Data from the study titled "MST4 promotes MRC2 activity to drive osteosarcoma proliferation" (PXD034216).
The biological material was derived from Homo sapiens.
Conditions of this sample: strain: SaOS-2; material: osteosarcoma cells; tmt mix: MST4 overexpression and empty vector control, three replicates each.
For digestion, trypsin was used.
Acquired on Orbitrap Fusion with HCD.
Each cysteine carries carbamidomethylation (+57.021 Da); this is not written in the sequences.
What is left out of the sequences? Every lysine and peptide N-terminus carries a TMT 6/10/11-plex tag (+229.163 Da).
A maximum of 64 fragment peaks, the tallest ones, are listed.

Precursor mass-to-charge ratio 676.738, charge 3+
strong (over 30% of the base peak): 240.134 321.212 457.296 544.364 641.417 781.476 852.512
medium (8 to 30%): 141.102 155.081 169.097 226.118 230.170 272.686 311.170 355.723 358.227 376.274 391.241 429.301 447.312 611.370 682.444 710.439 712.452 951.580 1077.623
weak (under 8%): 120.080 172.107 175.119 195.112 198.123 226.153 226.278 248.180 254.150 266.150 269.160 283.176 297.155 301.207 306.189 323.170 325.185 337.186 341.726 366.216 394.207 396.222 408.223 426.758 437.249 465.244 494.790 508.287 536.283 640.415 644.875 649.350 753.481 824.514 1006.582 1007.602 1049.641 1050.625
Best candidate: AGVPGVAAPGAPAAAPPAK
Assignment confidence: 99%
Elemental formula: C87[13C]8H156N22[15N]2O24; Calculated monoisotopic mass: 2027.1933 Da; Organism: Homo sapiens; Stretches of unproven order: P4-G5, P9-G10, P12-A14
Annotated peaks: internal AP-CO at 141.102 | internal PG at 155.081 | internal AP at 169.097 | internal PP at 195.112 | internal APG at 226.118 | cleaved tag at 230.170 | internal AAP at 240.134 | internal GVP at 254.150 | internal APP at 266.150 | y3++ at 272.686 | internal AAPG at 297.155 | b1 at 301.207 | internal GVPG at 311.170 | y4++ at 321.212 | internal PGAP at 323.170 | internal PGVA at 325.185 | internal AAPP at 337.186 | b2 at 358.227 | y1 at 376.274 | internal PGAPA at 394.207 | internal PGVAA at 396.222 | internal PAAAP at 408.223 | a3 at 429.301 | y2 at 447.312 | b3 at 457.296 | internal PGAPAA at 465.244 | y3 at 544.364 | b5 at 611.370 | y4 at 641.417 | a6 at 682.444 | b6 at 710.439 | y5 at 712.452 | a7 at 753.481 | b7 at 781.476 | a8 at 824.514 | b8 at 852.512 | y8 at 951.580 | b10 at 1006.582 | b11 at 1077.623